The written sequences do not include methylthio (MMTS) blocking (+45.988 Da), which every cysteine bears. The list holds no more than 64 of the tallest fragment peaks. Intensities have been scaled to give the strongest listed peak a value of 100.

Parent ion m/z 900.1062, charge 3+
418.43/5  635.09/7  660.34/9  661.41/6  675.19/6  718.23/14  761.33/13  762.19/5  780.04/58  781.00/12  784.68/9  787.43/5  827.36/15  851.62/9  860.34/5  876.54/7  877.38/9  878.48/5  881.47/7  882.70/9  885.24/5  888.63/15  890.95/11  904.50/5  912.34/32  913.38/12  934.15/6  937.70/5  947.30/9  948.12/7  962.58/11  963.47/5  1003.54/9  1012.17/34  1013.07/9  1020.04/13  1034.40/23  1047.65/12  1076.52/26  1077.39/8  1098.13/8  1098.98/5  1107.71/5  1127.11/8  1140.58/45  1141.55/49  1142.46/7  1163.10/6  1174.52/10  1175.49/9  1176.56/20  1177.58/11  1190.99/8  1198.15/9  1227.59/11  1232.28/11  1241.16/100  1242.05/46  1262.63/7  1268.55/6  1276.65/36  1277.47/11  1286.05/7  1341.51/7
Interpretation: FRNLEHDLDNIREQIEEEAEAK
Match confidence: near certain, 99%
PTMs: none
Calculated mass: 2697.2994 Da
Backbone bonds with an ion: 11 of 21
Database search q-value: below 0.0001
From protein: Myosin heavy chain, muscle (BEMITA_LOCUS1370, A0A9P0A0Z4)
Protein positions: 1335-1356
Order not fixed by the main ion series: F1-R2, N3-E5, H6-D7, L8-D9, N10-E13, E18-A19, A21-K22
Fragment assignments: 780.04 -> y13++, 1020.04 -> y17++, 1198.15 -> y20++, 660.34 -> b5, 912.34 -> b7, 1140.58 -> b9, 827.36 -> b13++, 890.95 -> b14++, 947.30 -> b15++, 1012.17 -> b16++, 1076.52 -> b17++, 718.23 -> b17+++, 1176.56 -> b19++, 1241.16 -> b20++, 787.43 -> y7-H2O, 1232.28 -> b20-H2O++, 761.33 -> y19+++ or b18+++, 913.38 -> b7 13C

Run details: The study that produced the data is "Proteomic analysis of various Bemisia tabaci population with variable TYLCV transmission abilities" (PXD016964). Sample organism: Bemisia tabaci. The sample: material: whole adult insects; medium: cotton seedlings. Proteins were subjected to digestion with trypsin. The spectra were recorded on LTQ Orbitrap Velos. Fragments were measured at unit resolution, so match them within 0.5 m/z.